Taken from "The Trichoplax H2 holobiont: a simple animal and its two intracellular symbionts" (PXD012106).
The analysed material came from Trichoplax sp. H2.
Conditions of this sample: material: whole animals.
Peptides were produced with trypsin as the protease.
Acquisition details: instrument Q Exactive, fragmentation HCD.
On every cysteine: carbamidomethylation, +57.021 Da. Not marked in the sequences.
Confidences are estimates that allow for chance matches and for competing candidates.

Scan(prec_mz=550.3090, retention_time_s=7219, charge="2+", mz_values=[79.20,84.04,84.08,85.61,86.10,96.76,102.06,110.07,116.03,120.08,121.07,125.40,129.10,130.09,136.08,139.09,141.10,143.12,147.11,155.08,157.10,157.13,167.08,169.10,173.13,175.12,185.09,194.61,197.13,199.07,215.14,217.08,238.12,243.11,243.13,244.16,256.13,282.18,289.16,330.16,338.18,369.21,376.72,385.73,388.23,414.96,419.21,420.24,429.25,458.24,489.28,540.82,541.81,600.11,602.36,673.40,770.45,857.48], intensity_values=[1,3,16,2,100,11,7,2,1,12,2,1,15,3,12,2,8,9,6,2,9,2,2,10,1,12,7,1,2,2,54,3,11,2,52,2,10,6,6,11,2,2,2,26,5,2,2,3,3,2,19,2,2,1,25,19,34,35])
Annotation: y1 at 175.12 | y2 at 289.16 | y3 at 388.23 | y4 at 489.28 | y5 at 602.36 | y6 at 673.40 | y7 at 770.45 | y7(2+) at 385.73 | y8 at 857.48 | y8(2+) at 429.25 | b2 at 243.13 | b3 at 330.16 | y7-H2O(2+) at 376.72 | y8-H2O(2+) at 420.24 | a2 at 215.14 | int(PA-CO) at 141.10 | int(SP-CO) at 157.10 | int(SP-H2O) at 167.08 | int(PA) at 169.10 | int(SP) at 185.09 | int(ES-H2O) at 199.07 | int(ES) at 217.08 | int(SPA-H2O) at 238.12 | int(SPA) at 256.13 | int(PAL) at 282.18 | int(SPAL) at 369.21 | E-H2O immonium at 84.04 | L/I immonium at 86.10 | E immonium at 102.06
Proposed sequence: IESPALTVNR, 0.99
Formula: C47H82N14O16
Calculated monoisotopic mass: 1098.6033 Da
Precursor error: +0.1 ppm
Share of listed intensity explained: 80%
Protein match: 3-ketoacyl-CoA thiolase, mitochondrial (TRIADDRAFT_19473, B3RLS6)
Position in protein: 81-90
Observed mass: 1098.603 Da
Order not shown by the fragments: I1-E2